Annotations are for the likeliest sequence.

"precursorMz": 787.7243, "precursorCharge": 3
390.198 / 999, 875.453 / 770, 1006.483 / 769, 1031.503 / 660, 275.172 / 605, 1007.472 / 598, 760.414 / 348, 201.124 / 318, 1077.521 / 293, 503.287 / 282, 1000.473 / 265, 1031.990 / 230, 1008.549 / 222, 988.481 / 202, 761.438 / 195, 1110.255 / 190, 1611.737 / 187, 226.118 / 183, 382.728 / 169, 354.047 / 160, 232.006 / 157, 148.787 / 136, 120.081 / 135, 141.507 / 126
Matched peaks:
| m/z | ion |
|---|---|
| 201.12 | b2 |
| 226.12 | internal PQ |
| 275.17 | y3 |
| 390.20 | y4 |
| 503.29 | y5 |
| 760.41 | y8 |
| 875.45 | y9 |
| 988.48 | y10-H2O |
| 1006.48 | y10 |
| 1031.50 | y20++ |
| 1077.52 | y11 |
| 1611.74 | y16-NH3 |
Top candidate: LSVPQAHYAGLM(ox)AMDGTVLN(deam)GAK (85%); else anything else (15%)
Matched intensity: 69%
Backbone bonds with an ion: 9 of 22
Protein: Uncharacterized protein LOC113505205 (LOC113505205, A0A7E5WS51)

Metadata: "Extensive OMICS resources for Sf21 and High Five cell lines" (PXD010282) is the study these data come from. The study's record names Spodoptera frugiperda and Trichoplusia ni. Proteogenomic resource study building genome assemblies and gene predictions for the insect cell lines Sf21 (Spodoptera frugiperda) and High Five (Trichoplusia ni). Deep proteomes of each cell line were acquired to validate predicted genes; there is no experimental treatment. Sample conditions: strain: High Five; material: cells; extract: tryptic peptides, high pH reversed-phase prefractionated; method: MaxQuant Andromeda peak list, HCD FTMS. The proteins had been digested by trypsin. The software merged each recognised isotope cluster into one peak at charge 1.